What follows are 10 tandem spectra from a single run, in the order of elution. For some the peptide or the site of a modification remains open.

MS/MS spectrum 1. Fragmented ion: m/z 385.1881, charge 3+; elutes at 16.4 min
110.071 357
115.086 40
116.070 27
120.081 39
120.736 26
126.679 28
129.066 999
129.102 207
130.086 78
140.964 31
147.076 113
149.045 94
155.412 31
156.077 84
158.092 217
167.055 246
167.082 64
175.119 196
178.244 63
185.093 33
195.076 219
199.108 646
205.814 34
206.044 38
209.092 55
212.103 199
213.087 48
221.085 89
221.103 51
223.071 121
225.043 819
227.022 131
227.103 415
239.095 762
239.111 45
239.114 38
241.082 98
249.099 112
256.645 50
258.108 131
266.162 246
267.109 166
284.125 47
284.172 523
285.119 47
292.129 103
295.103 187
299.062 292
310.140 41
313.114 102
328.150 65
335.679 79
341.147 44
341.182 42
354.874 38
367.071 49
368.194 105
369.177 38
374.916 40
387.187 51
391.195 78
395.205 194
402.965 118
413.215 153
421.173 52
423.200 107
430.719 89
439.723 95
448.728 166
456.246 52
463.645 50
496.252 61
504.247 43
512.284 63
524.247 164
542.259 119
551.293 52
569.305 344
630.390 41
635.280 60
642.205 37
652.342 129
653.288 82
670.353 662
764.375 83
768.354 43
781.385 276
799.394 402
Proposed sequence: EQPETGVEHK (confident, 99%)
Share of listed intensity explained: 36%; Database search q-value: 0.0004; Neutral mass: 1152.542 Da
Ion assignments:
| m/z | ion |
|---|---|
| 284.172 | y2 |
| 413.215 | y3 |
| 512.284 | y4 |
| 256.645 | y4(2+) |
| 569.305 | y5 |
| 670.353 | y6 |
| 335.679 | y6(2+) |
| 799.394 | y7 |
| 448.728 | y8(2+) |
| 258.108 | b2 |
| 129.102 | y1-H2O |
| 130.086 | y1-NH3 |
| 266.162 | y2-H2O |
| 395.205 | y3-H2O |
| 551.293 | y5-H2O |
| 652.342 | y6-H2O |
| 781.385 | y7-H2O |
| 391.195 | y7-H2O(2+) |
| 439.723 | y8-H2O(2+) |
| 504.247 | y9-NH3(2+) |
| 241.082 | b2-NH3 |
| 310.140 | internal PET-H2O |
| 328.150 | internal PET |
| 387.187 | internal ETGV |
| 423.200 | internal GVEH |
| 110.071 | H immonium |

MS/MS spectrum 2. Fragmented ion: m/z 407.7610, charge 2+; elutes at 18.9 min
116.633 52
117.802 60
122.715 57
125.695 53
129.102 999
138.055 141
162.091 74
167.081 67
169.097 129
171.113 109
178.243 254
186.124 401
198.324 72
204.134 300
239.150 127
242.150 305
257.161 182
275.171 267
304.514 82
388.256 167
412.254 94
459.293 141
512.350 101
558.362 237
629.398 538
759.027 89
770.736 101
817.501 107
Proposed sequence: GKAVAIAGK (confident, 99%)
Share of listed intensity explained: 74%; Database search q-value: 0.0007; From protein: Small ribosomal subunit protein uS13 (rpsM, P66392); Neutral mass: 813.507 Da
Ion assignments:
| m/z | ion |
|---|---|
| 204.134 | y2 |
| 275.171 | y3 |
| 388.256 | y4 |
| 459.293 | y5 |
| 558.362 | y6 |
| 629.398 | y7 |
| 186.124 | b2 |
| 257.161 | b3 |
| 129.102 | y1-H2O |
| 169.097 | b2-NH3 |
| 239.150 | b3-H2O |
| 171.113 | internal AV |
| 242.150 | internal AVA |

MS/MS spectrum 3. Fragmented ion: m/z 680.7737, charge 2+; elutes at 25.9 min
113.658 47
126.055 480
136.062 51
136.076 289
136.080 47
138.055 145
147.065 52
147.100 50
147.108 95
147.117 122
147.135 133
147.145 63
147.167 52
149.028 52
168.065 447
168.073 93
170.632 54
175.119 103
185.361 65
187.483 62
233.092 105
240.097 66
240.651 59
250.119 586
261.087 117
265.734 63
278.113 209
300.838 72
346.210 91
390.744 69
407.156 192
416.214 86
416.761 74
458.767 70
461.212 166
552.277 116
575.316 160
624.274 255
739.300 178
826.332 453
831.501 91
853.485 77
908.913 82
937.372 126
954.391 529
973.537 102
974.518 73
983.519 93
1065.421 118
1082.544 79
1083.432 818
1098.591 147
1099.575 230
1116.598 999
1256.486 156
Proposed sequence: NYEQSDYGNDR (confident, 99%)
Share of listed intensity explained: 44%; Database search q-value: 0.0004; Neutral mass: 1359.533 Da
Ion assignments:
| m/z | ion |
|---|---|
| 175.119 | y1 |
| 461.212 | y4 |
| 624.274 | y5 |
| 739.300 | y6 |
| 826.332 | y7 |
| 954.391 | y8 |
| 1083.432 | y9 |
| 278.113 | b2 |
| 407.156 | b3 |
| 937.372 | y8-NH3 |
| 1065.421 | y9-H2O |
| 261.087 | b2-NH3 |
| 250.119 | a2 |
| 136.076 | Y immonium |

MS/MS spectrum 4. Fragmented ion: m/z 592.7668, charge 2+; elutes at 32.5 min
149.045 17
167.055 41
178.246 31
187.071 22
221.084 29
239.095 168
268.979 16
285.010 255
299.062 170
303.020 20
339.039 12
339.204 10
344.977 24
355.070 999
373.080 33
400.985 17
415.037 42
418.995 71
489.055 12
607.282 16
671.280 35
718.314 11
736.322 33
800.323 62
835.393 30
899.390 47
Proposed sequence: EGVVEM[+15.9949]EGYR (probable, 90%)
Share of listed intensity explained: 11%; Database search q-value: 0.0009; From protein: Zinc metalloprotease ZmpB (zmpB, Q9L7Q2); Neutral mass: 1183.519 Da
Ion assignments:
| m/z | ion |
|---|---|
| 671.280 | y5 |
| 800.323 | y6 |
| 899.390 | y7 |
| 187.071 | b2 |
| 607.282 | y5-CH4SO |
| 736.322 | y6-CH4SO |
| 835.393 | y7-CH4SO |

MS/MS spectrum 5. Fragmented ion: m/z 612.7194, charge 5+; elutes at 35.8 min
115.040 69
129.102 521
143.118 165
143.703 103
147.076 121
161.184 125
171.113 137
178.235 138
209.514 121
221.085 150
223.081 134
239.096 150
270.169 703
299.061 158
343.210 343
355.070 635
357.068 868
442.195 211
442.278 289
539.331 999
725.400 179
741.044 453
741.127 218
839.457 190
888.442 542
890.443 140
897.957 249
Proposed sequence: VAVKPESQPSDKPAEESKVEQAGEPVAPR (probable, 90%)
Share of listed intensity explained: 47%; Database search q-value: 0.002; From protein: Zinc metalloprotease ZmpB (zmpB, Q9L7Q2); Neutral mass: 3058.561 Da
Ion assignments:
| m/z | ion |
|---|---|
| 343.210 | y3 |
| 442.278 | y4 |
| 539.331 | y5 |
| 270.169 | y5(2+) |
| 725.400 | y7 |
| 741.044 | y21(3+) |
| 171.113 | b2 |
| 839.457 | b8 |
| 890.443 | b17(2+) |
| 143.118 | a2 |
| 442.195 | internal PESQ |

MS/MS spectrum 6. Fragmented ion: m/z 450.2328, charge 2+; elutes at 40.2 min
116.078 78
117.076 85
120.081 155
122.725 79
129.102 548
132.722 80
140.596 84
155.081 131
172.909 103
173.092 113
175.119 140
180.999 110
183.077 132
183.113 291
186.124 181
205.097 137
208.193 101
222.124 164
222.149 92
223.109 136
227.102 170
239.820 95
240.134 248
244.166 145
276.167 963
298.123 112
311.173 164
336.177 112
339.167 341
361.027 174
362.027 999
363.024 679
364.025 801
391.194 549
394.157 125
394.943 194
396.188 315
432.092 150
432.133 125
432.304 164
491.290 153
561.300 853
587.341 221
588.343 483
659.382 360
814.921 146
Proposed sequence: [-17.0265]-QVQGIDTR (confident, 99%)
Share of listed intensity explained: 32%; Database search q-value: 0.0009; Neutral mass: 898.451 Da
Ion assignments:
| m/z | ion |
|---|---|
| 175.119 | y1 |
| 276.167 | y2 |
| 391.194 | y3 |
| 561.300 | y5 |
| 339.167 | b3 |
| 396.188 | b4 |
| 336.177 | y6-H2O(2+) |
| 183.113 | a2 |
| 311.173 | a3 |

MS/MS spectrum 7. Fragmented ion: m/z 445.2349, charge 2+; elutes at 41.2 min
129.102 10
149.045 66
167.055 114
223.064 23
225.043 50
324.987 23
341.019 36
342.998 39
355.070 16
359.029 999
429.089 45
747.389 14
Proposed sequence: AAEEDKVK (possible, 60%)
Neutral mass: 888.455 Da
Ion assignments:
| m/z | ion |
|---|---|
| 747.389 | y6 |
| 129.102 | y1-H2O |

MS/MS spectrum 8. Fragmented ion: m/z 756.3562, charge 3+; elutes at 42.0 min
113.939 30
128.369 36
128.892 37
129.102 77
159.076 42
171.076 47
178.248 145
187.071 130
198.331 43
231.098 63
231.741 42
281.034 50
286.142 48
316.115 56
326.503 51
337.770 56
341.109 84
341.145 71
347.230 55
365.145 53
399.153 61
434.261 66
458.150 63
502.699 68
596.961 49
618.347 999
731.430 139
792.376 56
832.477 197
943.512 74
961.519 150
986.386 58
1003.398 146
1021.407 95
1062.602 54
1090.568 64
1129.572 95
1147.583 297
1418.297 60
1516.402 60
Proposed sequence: ENDAKSSDSSVGEETLPSSSLK (probable, 90%)
Share of listed intensity explained: 72%; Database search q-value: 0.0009; Neutral mass: 2266.047 Da
Ion assignments:
| m/z | ion |
|---|---|
| 347.230 | y3 |
| 434.261 | y4 |
| 618.347 | y6 |
| 731.430 | y7 |
| 832.477 | y8 |
| 961.519 | y9 |
| 1090.568 | y10 |
| 1147.583 | y11 |
| 1021.407 | b10 |
| 129.102 | y1-H2O |
| 943.512 | y9-H2O |
| 1129.572 | y11-H2O |
| 341.109 | b3-H2O |
| 1003.398 | b10-H2O |
| 502.699 | b10-NH3(2+) |
| 159.076 | internal DA-CO |
| 187.071 | internal DA |
| 231.098 | internal ET |
| 286.142 | internal VGE |
| 316.115 | internal GEE |

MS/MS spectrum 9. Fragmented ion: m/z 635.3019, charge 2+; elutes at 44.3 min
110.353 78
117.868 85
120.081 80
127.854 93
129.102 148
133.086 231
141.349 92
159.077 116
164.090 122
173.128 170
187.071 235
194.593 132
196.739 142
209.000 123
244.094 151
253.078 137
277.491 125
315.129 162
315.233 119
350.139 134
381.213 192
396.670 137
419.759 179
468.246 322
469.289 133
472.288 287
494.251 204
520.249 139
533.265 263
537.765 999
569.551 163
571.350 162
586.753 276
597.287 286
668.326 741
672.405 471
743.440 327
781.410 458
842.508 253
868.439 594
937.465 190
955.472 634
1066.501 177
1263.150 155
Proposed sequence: ADQSSIAESSFK (confident, 99%)
Share of listed intensity explained: 46%; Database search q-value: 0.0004; Neutral mass: 1268.589 Da
Ion assignments:
| m/z | ion |
|---|---|
| 381.213 | y3 |
| 468.246 | y4 |
| 597.287 | y5 |
| 668.326 | y6 |
| 781.410 | y7 |
| 868.439 | y8 |
| 955.472 | y9 |
| 187.071 | b2 |
| 315.129 | b3 |
| 129.102 | y1-H2O |
| 937.465 | y9-H2O |
| 1066.501 | y10-NH3 |
| 533.265 | y10-H2O(2+) |
| 159.077 | a2 |
| 244.094 | internal DQ |
| 120.081 | F immonium |

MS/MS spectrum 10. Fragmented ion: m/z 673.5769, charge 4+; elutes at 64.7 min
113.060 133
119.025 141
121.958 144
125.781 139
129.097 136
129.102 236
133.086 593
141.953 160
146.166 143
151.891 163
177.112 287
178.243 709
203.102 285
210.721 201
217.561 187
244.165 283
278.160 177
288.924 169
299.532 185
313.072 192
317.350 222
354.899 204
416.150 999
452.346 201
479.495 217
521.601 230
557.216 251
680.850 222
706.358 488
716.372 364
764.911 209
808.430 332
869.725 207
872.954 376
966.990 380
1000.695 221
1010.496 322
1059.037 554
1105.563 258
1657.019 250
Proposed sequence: TEQSEPSSTEAIASEKKEDEAVTPK (probable, 90%)
Share of listed intensity explained: 34%; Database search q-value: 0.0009; Neutral mass: 2690.278 Da
Ion assignments:
| m/z | ion |
|---|---|
| 244.165 | y2 |
| 680.850 | y12(2+) |
| 716.372 | y13(2+) |
| 808.430 | y15(2+) |
| 872.954 | y16(2+) |
| 966.990 | y18(2+) |
| 1059.037 | y20(2+) |
| 706.358 | y20(3+) |
| 129.102 | y1-H2O |
| 557.216 | b5-H2O |
| 203.102 | a2 |

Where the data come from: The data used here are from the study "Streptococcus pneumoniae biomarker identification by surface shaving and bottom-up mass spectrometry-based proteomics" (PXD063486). The sample was sourced from Streptococcus pneumoniae. The sample: strain: CCUG 17113; material: intact cells (surface-shaved peptides); medium: Columbia agar with 5% horse blood; time: 18 h (stationary phase); extract: trypsin surface shaving; method: Orbitrap Fusion Lumos, DDA. Peptides were generated by digestion with trypsin.